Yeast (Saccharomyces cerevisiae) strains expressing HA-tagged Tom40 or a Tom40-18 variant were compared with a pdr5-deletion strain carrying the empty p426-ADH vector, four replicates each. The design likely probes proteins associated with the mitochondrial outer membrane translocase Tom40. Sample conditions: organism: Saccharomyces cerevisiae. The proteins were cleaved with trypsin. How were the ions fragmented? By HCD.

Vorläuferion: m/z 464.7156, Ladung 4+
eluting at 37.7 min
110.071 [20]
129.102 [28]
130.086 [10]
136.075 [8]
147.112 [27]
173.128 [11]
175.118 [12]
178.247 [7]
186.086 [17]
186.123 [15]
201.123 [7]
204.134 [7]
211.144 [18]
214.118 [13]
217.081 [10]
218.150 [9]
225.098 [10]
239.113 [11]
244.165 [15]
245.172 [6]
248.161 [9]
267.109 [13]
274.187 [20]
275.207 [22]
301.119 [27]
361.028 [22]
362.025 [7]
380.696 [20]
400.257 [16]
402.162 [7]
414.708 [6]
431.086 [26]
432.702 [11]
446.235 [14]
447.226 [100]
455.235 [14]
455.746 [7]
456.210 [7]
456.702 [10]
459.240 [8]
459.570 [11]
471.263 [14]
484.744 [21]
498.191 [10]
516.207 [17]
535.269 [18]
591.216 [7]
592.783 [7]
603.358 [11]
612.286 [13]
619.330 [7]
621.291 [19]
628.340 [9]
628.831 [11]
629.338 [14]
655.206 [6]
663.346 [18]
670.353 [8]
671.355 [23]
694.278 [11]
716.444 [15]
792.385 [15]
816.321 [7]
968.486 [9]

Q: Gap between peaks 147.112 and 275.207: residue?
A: Here the gap is 128.095, a match for lysine (K) with its residue mass of 128.095.

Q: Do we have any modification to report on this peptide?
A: No reportable modification.

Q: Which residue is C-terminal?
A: Lysine, i.e. K.

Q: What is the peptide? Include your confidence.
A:
#1 NADTNVGDTPDHTQDKK	confident, 99%

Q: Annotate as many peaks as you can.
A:
| m/z | ion |
|---|---|
| 110.071 | H immonium |
| 129.102 | y1-H2O |
| 130.086 | y1-NH3 |
| 147.112 | y1 |
| 186.086 | b2 |
| 275.207 | y2 |
| 301.119 | b3 |
| 402.162 | b4 |
| 484.744 | y8(2+) |
| 498.191 | b5-H2O |
| 516.207 | b5 |
| 535.269 | y9(2+) |
| 592.783 | y10(2+) |
| 612.286 | y11-H2O(2+) |
| 619.330 | y5 |
| 621.291 | y11(2+) |
| 694.278 | internal PDHTQD |
| 968.486 | y8 |

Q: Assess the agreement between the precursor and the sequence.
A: Against the calculated m/z of 464.7159, the error is -0.6 ppm.

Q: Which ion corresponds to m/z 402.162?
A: At m/z 402.162 the ion is b4, which denotes the first 4 residues (NADT), charge 1+.

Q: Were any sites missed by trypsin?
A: Yes, 1; the enzyme did not cut after K16.